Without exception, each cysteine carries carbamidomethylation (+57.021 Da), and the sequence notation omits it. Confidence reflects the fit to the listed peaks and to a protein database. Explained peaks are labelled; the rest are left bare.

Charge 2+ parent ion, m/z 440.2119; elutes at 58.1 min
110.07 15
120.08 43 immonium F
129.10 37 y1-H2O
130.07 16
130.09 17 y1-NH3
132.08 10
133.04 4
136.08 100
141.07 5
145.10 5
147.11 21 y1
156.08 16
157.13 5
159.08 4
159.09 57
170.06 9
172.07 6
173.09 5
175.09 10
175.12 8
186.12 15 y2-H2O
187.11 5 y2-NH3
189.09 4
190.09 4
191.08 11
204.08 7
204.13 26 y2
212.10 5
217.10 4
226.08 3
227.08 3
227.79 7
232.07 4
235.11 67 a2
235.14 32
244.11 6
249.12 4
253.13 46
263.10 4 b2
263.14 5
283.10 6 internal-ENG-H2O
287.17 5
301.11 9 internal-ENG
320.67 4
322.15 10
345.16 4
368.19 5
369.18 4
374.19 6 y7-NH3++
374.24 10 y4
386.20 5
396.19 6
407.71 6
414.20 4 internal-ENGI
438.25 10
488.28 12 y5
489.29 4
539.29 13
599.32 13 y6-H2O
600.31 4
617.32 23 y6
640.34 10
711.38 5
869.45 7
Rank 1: DFENGIGK
Reliability: 99%
Modifications: none
Formula: C38H58N10O14
Precursor mass error: -4.7 ppm
Intensity explained: 38%
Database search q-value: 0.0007
Taxon: Mus musculus
Neutral mass: 878.409 Da
Order not fixed by the main ion series: D1-F2, G5-I6

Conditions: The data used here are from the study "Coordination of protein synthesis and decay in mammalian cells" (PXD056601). Sampled organism(s): Mus musculus. Proteins were proteolysed with trypsin. MS instrument: Orbitrap Exploris 480 | fragmentation: HCD.